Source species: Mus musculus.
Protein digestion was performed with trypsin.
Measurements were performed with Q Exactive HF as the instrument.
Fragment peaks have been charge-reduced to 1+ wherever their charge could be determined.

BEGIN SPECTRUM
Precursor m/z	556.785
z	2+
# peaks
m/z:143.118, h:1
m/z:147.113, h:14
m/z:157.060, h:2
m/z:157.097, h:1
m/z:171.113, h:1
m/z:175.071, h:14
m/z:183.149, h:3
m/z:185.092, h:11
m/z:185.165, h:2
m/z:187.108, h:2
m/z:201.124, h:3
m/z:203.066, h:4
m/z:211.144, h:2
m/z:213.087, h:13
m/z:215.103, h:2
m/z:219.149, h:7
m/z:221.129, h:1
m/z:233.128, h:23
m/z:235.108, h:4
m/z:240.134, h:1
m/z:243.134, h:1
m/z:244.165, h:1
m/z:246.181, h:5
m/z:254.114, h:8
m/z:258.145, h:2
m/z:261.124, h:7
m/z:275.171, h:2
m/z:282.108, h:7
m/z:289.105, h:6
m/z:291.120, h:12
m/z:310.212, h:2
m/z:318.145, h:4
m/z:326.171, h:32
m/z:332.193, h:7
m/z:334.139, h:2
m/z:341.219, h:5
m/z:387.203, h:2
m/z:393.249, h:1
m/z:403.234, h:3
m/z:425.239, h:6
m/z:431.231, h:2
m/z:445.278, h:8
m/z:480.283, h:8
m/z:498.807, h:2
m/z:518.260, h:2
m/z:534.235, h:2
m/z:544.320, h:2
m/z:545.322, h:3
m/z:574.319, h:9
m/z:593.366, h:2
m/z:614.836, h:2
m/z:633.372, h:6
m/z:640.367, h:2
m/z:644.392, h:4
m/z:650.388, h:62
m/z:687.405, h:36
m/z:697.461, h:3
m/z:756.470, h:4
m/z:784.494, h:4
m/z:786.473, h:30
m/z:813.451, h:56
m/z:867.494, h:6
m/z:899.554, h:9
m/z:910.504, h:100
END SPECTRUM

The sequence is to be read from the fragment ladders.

With a charge of 2+, the precursor at m/z 556.785 amounts to 1111.555 Da as a neutral molecule.

y series (read from the C-terminus; start 19.018, water plus a proton):
y1 147.113: +128.095 = K
y2 246.181: +99.068 = V
y3 393.249: +147.068 = F
y4 480.283: +87.034 = S
y5 593.366: +113.083 = L/I
y6 650.388: +57.022 = G
y7 813.451: +163.063 = Y
y8 910.504: +97.053 = P
Between the last y ion and the whole peptide (MH+): 202.06 = a gap that could be A + M, or C + V, or D + S

These singly charged ions give only part of the sequence: <202.06>PYGLSFVK. Read L as L or I.

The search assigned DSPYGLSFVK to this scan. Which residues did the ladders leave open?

- DS: calculated 202.059, observed 202.06
The peptide's calculated mass is 1111.555 Da.

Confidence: firm, 99%
Explained peaks:
147.113	y1
246.181	y2
393.249	y3
480.283	y4
593.366	y5
650.388	y6
813.451	y7
910.504	y8
203.066	b2
282.108	b3-H2O
175.071	a2
143.118	internal GL-CO
157.097	internal SP-CO
171.113	internal GL
185.092	internal SP
201.124	internal LS
233.128	internal PY-CO
235.108	internal SF
240.134	internal GLS-H2O
258.145	internal GLS
261.124	internal PY
318.145	internal PYG
431.231	internal PYGL
518.260	internal PYGLS